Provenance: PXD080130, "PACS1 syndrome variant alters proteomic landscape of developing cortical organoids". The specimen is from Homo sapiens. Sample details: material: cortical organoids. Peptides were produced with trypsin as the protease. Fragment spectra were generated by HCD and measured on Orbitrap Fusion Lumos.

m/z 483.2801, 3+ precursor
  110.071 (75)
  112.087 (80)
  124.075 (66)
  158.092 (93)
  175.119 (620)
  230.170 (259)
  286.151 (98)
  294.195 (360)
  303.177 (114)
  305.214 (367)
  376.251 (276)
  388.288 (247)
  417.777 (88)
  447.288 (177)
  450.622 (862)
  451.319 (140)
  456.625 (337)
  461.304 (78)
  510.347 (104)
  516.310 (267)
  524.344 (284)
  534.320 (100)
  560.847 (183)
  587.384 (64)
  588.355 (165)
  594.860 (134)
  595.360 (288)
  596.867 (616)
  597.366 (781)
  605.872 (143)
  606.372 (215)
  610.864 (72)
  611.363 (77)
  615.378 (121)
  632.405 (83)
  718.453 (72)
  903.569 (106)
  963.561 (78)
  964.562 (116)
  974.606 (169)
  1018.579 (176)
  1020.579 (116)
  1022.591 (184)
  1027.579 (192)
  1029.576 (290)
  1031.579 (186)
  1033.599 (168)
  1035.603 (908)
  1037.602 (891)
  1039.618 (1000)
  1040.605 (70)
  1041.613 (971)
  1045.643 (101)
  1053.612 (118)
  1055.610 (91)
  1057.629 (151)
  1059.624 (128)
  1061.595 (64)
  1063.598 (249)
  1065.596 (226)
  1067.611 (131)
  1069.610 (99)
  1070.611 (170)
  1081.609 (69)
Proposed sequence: [TMTpro]-AAS[Phospho]VK[TMTpro]QR [0.99]
Theoretical neutral mass: 1446.8205 Da
Explained intensity: 25%
Backbone bonds with an ion: 5 of 6
Source protein: Heterochromatin protein 1-binding protein 3 (HP1BP3, Q5SSJ5)
Position in protein: 469-475
Protein's organism: Homo sapiens
Order not fixed by the main ion series: V4-K5
Identified fragments:
112.087,Imm-R-NH3
158.092,y1-NH3
175.119,y1
286.151,y2-NH3
303.177,y2
305.214,tag ion
376.251,b1
417.777,y4 2+
447.288,b2
450.622,p-H3PO4 3+
516.310,b3-H3PO4
524.344,b5-H3PO4 2+
615.378,b4-H3PO4
718.453,y3-NH3
903.569,y5-H3PO4
974.606,y6-H3PO4